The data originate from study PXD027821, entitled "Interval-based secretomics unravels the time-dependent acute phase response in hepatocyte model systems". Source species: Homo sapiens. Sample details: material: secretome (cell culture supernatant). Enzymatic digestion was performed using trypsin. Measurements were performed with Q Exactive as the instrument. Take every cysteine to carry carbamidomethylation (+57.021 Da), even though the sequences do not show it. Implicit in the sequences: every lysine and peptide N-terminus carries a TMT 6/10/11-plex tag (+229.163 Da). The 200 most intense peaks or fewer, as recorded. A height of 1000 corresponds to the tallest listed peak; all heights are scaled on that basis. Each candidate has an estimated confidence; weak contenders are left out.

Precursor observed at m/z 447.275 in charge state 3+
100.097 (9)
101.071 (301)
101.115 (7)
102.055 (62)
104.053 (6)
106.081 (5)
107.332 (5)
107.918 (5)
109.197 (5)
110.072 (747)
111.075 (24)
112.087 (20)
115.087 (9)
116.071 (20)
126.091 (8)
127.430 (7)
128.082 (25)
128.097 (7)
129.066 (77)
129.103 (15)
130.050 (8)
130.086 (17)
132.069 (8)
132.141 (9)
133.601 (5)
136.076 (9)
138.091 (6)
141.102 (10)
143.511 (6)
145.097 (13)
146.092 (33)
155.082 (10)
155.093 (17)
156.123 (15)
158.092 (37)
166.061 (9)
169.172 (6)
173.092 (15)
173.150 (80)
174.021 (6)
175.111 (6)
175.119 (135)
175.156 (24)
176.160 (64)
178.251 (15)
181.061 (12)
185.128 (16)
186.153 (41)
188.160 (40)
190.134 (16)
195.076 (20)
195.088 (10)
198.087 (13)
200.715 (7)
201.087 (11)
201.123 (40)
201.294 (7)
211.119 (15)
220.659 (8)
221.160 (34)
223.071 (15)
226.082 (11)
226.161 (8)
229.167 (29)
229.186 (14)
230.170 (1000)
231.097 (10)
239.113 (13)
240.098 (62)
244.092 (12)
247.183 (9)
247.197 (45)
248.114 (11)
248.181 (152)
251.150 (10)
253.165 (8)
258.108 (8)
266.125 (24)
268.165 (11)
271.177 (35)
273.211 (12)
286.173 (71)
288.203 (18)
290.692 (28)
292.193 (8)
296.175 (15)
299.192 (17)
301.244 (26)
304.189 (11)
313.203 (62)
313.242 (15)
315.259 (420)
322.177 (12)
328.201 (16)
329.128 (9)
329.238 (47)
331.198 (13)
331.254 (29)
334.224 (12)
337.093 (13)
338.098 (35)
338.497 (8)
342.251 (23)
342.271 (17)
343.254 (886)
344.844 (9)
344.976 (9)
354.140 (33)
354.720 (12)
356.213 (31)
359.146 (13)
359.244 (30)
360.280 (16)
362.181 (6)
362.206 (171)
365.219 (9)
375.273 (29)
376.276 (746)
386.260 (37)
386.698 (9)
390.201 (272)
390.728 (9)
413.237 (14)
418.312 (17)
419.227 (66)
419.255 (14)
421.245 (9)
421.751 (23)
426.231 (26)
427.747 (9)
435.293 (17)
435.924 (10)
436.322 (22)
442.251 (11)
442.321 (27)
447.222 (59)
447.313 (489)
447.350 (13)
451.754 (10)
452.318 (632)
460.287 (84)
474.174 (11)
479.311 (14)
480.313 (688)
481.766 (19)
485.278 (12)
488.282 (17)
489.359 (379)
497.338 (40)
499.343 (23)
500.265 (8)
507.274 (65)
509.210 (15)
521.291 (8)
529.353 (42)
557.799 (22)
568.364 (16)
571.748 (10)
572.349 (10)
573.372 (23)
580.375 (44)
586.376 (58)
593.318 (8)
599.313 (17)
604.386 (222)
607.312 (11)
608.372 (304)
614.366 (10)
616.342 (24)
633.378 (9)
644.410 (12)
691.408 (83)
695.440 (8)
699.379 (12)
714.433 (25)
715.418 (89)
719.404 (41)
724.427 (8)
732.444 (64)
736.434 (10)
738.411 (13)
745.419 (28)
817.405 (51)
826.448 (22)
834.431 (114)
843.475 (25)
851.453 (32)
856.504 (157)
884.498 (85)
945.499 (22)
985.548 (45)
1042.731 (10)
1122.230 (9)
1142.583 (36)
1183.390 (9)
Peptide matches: {"LHQQDIK": "very strong, 99%"}
PTMs: only the fixed ones; Chemical formula: C54[13C]8H104N14[15N]2O16; Theoretical neutral mass: 1338.8025 Da; Matched intensity: 60%; Protein match: Microtubule-associated tumor suppressor 1 (MTUS1, Q9ULD2); Measured neutral mass: 1338.803 Da; Residues the ladder does not order: none
Annotation: 376.28 y1, 489.36 y2, 604.39 y3, 732.44 y4, 343.25 b1, 480.31 b2, 608.37 b3, 736.43 b4, 851.45 b5, 426.23 b5++, 586.38 y3-H2O, 714.43 y4-H2O, 715.42 y4-NH3, 843.48 y5-NH3, 421.75 y5-H2O++, 296.18 b3-NH3++, 719.40 b4-NH3, 834.43 b5-NH3, 315.26 a1, 452.32 a2, 580.38 a3, 244.09 int. QD, 266.13 int. HQ, 509.21 int. HQQD, 101.07 imm. Q, 110.07 imm. H, 230.17 intact tag, 111.08 imm. H iso1